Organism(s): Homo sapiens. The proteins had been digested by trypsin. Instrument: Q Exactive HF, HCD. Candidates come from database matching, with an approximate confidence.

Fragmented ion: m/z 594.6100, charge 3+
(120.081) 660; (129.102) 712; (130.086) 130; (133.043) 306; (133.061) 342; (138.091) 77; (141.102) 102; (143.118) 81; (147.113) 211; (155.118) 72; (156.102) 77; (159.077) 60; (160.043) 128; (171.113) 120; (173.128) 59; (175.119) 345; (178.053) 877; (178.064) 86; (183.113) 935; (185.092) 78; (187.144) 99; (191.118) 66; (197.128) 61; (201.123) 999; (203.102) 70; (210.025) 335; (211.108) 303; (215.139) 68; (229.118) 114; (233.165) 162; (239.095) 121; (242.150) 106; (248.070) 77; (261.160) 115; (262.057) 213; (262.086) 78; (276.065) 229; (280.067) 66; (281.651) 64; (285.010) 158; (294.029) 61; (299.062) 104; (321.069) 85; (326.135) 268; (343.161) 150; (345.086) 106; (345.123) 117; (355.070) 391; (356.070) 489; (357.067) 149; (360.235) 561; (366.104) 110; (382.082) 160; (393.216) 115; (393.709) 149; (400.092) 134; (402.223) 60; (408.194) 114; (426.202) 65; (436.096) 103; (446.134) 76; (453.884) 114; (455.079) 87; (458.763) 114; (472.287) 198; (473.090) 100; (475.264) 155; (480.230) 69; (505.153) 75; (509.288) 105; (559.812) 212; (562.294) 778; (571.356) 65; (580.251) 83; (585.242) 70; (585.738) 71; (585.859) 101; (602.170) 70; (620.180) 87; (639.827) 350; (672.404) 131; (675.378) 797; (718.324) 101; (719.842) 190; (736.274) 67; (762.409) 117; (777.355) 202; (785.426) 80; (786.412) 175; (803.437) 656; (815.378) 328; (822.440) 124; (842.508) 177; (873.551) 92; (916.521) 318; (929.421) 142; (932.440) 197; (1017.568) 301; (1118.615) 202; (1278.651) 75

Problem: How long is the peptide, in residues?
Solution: Number of residues: 15.

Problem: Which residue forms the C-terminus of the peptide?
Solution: Arginine, R.

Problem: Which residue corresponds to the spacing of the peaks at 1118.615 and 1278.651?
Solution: The gap equals 160.036 and corresponds to cysteine (C) with carbamidomethylation, which has a residue mass of 160.031.

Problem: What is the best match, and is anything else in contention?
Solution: EVDC(cam)C(cam)TTLQLSN(deam)GKR
Certainty: 99%

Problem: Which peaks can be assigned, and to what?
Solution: 133.04 immonium C(cam) | 175.12 y1 | 201.12 a2 | 211.11 b2-H2O | 229.12 b2 | 281.65 y5²⁺ | 326.14 b3-H2O | 360.24 y3 | 393.22 y7-H2O²⁺ | 393.71 y7-NH3²⁺ | 402.22 y7²⁺ | 436.10 internal DC(cam)C(cam) | 458.76 y8²⁺ | 475.26 y4 | 480.23 y12³⁺ | 509.29 y9²⁺ | 559.81 y10²⁺ | 562.29 y5 | 639.83 y11²⁺ | 675.38 y6 | 719.84 y12²⁺ | 777.36 y13²⁺ | 785.43 y7-H2O | 786.41 y7-NH3 | 803.44 y7 | 916.52 y8 | 1017.57 y9 | 1118.62 y10 | 1278.65 y11